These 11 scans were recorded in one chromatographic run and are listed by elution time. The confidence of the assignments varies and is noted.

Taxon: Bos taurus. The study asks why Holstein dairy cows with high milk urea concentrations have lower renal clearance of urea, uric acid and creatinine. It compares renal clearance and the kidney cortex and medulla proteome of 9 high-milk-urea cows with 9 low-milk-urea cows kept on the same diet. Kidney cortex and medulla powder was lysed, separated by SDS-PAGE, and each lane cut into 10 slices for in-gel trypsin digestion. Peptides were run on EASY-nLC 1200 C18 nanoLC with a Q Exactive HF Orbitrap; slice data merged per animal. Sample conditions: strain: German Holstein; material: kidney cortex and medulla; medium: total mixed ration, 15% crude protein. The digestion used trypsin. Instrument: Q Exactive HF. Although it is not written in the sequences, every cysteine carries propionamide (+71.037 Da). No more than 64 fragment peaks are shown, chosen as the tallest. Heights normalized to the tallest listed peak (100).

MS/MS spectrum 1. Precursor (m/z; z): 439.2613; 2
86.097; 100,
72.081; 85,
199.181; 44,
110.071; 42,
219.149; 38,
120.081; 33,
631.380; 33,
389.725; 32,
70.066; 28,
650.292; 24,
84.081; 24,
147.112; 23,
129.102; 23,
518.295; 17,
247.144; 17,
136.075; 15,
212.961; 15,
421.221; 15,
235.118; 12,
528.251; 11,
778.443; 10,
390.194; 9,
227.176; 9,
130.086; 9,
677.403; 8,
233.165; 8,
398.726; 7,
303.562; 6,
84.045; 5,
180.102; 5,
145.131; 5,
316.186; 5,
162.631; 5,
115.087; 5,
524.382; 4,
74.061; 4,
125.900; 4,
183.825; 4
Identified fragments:
147.112  y1 +K
390.194  y3 +NE
518.295  y4 +K
631.380  y5 +L
316.186  y5²⁺
778.443  y6 +F
389.725  y6²⁺
247.144  b2 +VF
129.102  y1-H2O
130.086  y1-NH3
219.149  a2
72.081  immonium V
84.045  immonium E-H2O
84.081  immonium K-NH3
86.097  immonium L/I
120.081  immonium F
Peptide call: VFLKNEK, probability 85%; or something else, probability 15%
Modifications: none
Share of listed intensity explained: 62%
Bond coverage: 5 of 6

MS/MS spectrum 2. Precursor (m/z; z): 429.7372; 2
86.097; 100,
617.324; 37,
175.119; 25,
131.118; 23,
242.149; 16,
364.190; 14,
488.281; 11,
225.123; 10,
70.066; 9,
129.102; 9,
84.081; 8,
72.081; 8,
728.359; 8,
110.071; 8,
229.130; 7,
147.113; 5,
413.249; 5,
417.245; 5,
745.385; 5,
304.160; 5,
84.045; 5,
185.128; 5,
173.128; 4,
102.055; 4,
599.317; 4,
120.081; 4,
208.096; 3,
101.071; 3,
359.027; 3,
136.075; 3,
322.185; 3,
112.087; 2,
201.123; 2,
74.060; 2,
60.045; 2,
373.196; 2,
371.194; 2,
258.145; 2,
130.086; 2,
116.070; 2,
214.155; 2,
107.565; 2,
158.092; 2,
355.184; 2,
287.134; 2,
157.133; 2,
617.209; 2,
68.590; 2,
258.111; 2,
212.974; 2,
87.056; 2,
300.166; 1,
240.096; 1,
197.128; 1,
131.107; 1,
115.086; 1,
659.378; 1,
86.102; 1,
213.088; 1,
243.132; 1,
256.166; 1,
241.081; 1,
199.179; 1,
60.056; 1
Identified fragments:
175.119  y1 +R
304.160  y2 +E
417.245  y3 +L
488.281  y4 +A
617.324  y5 +E
745.385  y6 +Q
373.196  y6²⁺
242.149  b2 +LQ
371.194  b3 +E
158.092  y1-NH3
287.134  y2-NH3
599.317  y5-H2O
728.359  y6-NH3
364.190  y6-H2O²⁺
225.123  b2-NH3
214.155  a2
157.133  int(AL-CO)
185.128  int(AL)
243.132  int(LE)
84.045  immonium E-H2O
86.097  immonium L/I
101.071  immonium Q
102.055  immonium E
112.087  immonium R-NH3
Peptide call: LQEALER, probability 95%
Modifications: none
Share of listed intensity explained: 66%
Bond coverage: 6 of 6

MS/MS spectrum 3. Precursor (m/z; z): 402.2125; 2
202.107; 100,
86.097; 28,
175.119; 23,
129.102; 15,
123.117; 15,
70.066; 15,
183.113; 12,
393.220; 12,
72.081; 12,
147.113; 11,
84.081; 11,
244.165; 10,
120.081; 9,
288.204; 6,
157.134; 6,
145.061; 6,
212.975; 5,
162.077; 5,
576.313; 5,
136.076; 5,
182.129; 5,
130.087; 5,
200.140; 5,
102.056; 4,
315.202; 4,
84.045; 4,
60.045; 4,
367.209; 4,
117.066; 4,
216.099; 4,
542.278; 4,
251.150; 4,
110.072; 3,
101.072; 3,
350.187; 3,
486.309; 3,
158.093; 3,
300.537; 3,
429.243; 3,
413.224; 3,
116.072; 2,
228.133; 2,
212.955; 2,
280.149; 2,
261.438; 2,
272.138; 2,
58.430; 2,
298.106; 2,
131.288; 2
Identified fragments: -
Peptide call: no reliable match

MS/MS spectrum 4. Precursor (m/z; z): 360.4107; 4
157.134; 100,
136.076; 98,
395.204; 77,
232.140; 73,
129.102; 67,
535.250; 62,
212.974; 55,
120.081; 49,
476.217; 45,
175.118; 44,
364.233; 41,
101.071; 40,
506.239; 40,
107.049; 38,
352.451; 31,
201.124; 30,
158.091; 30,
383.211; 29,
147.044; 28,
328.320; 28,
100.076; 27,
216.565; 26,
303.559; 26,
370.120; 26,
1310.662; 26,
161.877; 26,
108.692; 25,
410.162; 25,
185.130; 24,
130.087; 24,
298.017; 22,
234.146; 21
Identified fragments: -
Peptide call: unknown

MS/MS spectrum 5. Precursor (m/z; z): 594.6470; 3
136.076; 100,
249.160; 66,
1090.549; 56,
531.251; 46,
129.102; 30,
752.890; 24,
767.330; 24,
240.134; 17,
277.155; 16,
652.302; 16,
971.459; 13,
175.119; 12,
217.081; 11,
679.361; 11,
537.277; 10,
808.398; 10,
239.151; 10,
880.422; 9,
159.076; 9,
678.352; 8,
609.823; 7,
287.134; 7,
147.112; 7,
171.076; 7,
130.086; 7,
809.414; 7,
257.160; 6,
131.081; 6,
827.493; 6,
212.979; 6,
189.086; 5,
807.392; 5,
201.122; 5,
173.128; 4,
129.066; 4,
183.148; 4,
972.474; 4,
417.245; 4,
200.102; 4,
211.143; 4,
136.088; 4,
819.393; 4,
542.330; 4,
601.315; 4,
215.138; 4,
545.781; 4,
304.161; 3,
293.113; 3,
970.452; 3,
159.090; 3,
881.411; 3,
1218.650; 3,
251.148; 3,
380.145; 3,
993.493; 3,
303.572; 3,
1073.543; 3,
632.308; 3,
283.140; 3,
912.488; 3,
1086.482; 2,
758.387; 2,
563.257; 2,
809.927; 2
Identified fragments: -
Peptide call: unidentified
Part of the spectrum fits: YLSAQKPLLDDSQFR [z=3] - y1 175.119, b2 277.155, y4 537.277, y5 652.302, y6 767.330, y7 880.422, y8 993.493, y9 1090.549, y10 1218.650

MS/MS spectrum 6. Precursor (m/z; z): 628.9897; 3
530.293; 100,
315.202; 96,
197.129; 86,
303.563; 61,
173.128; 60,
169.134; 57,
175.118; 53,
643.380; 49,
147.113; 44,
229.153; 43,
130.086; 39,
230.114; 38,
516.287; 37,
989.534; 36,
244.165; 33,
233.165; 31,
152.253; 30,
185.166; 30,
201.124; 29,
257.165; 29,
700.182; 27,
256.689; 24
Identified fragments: -
Peptide call: unknown

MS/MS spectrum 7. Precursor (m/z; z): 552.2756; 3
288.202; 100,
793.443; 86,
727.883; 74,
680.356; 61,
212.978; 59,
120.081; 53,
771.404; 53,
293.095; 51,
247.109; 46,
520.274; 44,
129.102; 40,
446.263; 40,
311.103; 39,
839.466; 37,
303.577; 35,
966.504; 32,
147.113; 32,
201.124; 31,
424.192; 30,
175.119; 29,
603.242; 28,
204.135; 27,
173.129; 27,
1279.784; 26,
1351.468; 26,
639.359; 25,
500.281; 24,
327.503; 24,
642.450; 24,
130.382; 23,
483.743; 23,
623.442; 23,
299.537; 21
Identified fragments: -
Peptide call: unassigned

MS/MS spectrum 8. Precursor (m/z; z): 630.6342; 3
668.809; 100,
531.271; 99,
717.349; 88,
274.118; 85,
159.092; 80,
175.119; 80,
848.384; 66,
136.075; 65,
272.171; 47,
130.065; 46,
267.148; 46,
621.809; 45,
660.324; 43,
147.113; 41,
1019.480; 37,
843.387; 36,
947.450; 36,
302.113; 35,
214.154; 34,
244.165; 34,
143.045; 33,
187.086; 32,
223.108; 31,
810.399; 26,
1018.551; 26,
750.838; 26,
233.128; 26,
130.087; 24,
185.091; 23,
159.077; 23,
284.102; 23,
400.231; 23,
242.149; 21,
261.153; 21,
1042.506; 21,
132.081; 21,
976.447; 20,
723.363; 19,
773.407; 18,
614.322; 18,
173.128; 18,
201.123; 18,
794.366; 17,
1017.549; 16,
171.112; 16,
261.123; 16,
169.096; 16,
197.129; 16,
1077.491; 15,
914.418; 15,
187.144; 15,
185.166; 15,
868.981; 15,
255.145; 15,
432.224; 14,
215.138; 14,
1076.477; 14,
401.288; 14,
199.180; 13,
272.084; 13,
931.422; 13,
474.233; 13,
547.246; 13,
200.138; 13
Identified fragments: -
Peptide call: no peptide assigned

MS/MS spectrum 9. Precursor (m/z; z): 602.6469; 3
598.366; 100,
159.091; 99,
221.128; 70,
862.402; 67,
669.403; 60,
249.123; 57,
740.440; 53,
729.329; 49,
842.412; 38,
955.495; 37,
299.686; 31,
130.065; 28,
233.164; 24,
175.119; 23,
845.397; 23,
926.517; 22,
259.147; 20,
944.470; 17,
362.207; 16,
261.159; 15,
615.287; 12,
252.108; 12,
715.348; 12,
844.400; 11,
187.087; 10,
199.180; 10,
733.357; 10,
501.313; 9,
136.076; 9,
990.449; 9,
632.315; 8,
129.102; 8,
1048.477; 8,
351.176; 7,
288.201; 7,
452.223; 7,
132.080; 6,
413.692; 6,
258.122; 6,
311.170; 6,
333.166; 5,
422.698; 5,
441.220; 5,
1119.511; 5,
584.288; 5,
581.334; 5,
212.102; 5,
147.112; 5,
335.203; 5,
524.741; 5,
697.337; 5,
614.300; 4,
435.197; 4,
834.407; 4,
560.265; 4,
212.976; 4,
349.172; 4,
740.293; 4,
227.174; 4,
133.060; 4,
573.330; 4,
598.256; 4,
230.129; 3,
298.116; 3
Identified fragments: -
Peptide call: no reliable match
Part of the spectrum fits: TFLINYYNR [z=2] - y1 175.119, b2 249.123, b3 362.207, y3 452.223, y4 615.287, y5 729.329, y6 842.412, y7 955.495

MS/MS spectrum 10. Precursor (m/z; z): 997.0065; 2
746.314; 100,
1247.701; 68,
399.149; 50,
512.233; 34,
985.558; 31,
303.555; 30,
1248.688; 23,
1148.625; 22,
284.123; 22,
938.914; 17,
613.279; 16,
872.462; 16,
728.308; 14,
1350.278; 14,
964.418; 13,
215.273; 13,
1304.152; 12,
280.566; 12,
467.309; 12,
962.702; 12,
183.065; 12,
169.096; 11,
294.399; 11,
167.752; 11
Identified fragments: -
Peptide call: no peptide assigned

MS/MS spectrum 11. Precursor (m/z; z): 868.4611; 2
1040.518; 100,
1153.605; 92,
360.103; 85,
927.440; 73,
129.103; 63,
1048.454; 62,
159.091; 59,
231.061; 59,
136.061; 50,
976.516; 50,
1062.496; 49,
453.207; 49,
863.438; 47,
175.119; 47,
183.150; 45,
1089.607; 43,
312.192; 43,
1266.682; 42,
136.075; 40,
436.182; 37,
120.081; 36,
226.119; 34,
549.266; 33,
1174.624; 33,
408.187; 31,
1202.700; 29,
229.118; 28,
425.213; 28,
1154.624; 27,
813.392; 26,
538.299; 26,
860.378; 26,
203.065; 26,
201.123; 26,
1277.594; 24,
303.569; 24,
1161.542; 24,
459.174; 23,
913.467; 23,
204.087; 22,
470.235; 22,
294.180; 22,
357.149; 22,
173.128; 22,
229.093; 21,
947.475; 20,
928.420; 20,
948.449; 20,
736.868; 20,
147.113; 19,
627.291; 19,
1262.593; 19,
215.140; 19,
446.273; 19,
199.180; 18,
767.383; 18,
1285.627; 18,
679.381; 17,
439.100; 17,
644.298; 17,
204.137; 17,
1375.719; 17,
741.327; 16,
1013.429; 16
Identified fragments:
175.119  y1 +R
627.291  y5
813.392  y7 +SV
927.440  y8 +N
1040.518  y9 +L
1153.605  y10 +L
1266.682  y11 +L
470.235  b5
863.438  y8-CH4SO
976.516  y9-CH4SO
1089.607  y10-CH4SO
453.207  b5-NH3
679.381  b7-NH3
357.149  int(GNNA)
120.081  immonium F
Peptide call: LGNNALLLNSVM[+15.9949]SAFR, probability 90%
Modifications: oxidation on M12
Share of listed intensity explained: 32%
Bond coverage: 7 of 15